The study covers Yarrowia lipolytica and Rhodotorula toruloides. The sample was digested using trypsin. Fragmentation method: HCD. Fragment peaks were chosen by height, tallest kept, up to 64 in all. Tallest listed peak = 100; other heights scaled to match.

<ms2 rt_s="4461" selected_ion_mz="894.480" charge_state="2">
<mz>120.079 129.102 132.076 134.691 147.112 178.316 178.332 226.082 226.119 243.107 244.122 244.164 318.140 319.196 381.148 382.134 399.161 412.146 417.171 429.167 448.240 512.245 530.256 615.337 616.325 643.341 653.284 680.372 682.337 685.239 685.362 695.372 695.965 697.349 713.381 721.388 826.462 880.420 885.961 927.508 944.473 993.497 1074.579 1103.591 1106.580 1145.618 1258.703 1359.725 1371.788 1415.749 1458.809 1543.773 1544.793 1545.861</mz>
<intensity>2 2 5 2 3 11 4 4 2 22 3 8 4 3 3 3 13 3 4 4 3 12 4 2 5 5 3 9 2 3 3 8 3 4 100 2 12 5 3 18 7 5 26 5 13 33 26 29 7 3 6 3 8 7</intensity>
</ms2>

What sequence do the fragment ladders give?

The uncharged mass of the precursor at m/z 894.480 (2+) is 1786.945 Da.

y ladder from the C-terminus, baseline water + proton = 19.018:
y1 147.112: +128.094 = K
y3 319.196: +172.084 = maybe A + T; order not shown
y4 448.240: +129.044 = E
y6 616.325: +168.085 = maybe A + P; order not shown
y7 713.381: +97.056 = P
y8 826.462: +113.081 = L/I
y9 927.508: +101.046 = T
y10 1074.579: +147.071 = F
y11 1145.618: +71.039 = A
y12 1258.703: +113.085 = L/I
y13 1371.788: +113.085 = L/I
y14 1458.809: +87.021 = S
MH+ minus the last y ion: 329.14 = an unassigned stretch

Starting from a proton (1.007), the b series reads from the N-terminus:
b2 243.107: +242.100 = maybe N + Q; order not shown
b4 417.171: +174.064 = maybe S + S
b5 530.256: +113.085 = L/I
b6 643.341: +113.085 = L/I

b 243.107 plus y 1458.809 differs from the neutral mass plus two protons by 87.04 = S

Partial sequence: <gap 242.100>SSLLAFTLP<gap 168.085>E<gap 172.084>K. L stands for leucine or isoleucine, which have the same mass.

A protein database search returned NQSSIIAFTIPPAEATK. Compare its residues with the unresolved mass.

Gap 242.100 -> NQ (242.102)
Gap 168.085 -> PA (168.090)
Gap 172.084 -> AT (172.085)
The peptide's calculated mass is 1786.947 Da.

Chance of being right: 99%
Annotation:
- 147.11: y1+
- 319.20: y3+
- 448.24: y4+
- 616.33: y6+
- 713.38: y7+
- 826.46: y8+
- 927.51: y9+
- 1074.58: y10+
- 1145.62: y11+
- 1258.70: y12+
- 1371.79: y13+
- 1458.81: y14+
- 1545.86: y15+
- 243.11: b2+
- 417.17: b4+
- 530.26: b5+
- 643.34: b6+
- 129.10: y1-H2O+
- 695.37: y7-H2O+
- 721.39: y14-NH3++
- 226.08: b2-NH3+
- 399.16: b4-H2O+
- 512.25: b5-H2O+
- 697.35: b7-NH3+
- 944.47: b9-H2O+
- 885.96: p-NH3++
- 120.08: imm. F